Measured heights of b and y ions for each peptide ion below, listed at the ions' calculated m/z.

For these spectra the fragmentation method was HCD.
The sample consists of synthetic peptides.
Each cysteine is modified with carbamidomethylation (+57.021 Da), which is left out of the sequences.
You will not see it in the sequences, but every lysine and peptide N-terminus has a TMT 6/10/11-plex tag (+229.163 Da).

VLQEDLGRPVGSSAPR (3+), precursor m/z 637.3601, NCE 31
175.119 [6.00] = y1+; 272.172 [3.00] = y2+; 329.239 [9.00] = b1+;
385.711 [6.00] = y8++; 442.323 [5.00] = b2+; 492.273 [2.00] = y10++;
548.815 [100.00] = y11++; 570.832 [28.00] = b8++; 574.294 [6.00] = y6+;
606.328 [12.00] = y12++; 670.849 [1.00] = y13++; 673.363 [2.00] = y7+;
699.424 [6.00] = b4+; 734.879 [3.00] = y14++; 740.920 [1.00] = b12++;
770.416 [30.00] = y8+; 784.436 [7.00] = b13++; 791.421 [14.00] = y15++;
814.451 [43.99] = b5+; 819.954 [17.00] = b14++; 868.481 [5.00] = b15++;
927.535 [2.00] = b6+; 984.556 [2.00] = b7+

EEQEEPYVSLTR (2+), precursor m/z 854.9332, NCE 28
175.119 [43.99] = y1+; 276.167 [5.00] = y2+; 359.213 [42.99] = b1+;
389.251 [6.00] = y3+; 476.283 [15.00] = y4+; 488.255 [41.99] = b2+;
575.351 [5.00] = y5+; 616.314 [18.01] = b3+; 745.357 [39.99] = b4+;
835.467 [74.02] = y7+; 874.399 [100.00] = b5+; 964.510 [25.00] = y8+;
1093.552 [13.00] = y9+; 1134.515 [14.00] = b7+; 1221.611 [17.00] = y10+;
1233.584 [9.00] = b8+; 1320.616 [4.00] = b9+; 1350.654 [17.00] = y11+;
1534.747 [10.00] = b11+

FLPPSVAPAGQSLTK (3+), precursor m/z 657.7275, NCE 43
376.276 [28.00] = y1+; 377.239 [47.00] = b1+; 477.323 [49.00] = y2+;
490.323 [100.00] = b2+; 515.808 [3.00] = y8++; 587.375 [5.00] = b3+;
590.407 [20.00] = y3+; 677.440 [28.00] = y4+; 771.460 [27.00] = b5+;
805.498 [4.00] = y5+; 862.520 [14.00] = y6+; 870.529 [13.00] = b6+;
933.557 [8.00] = y7+; 941.566 [12.00] = b7+; 1030.609 [7.00] = y8+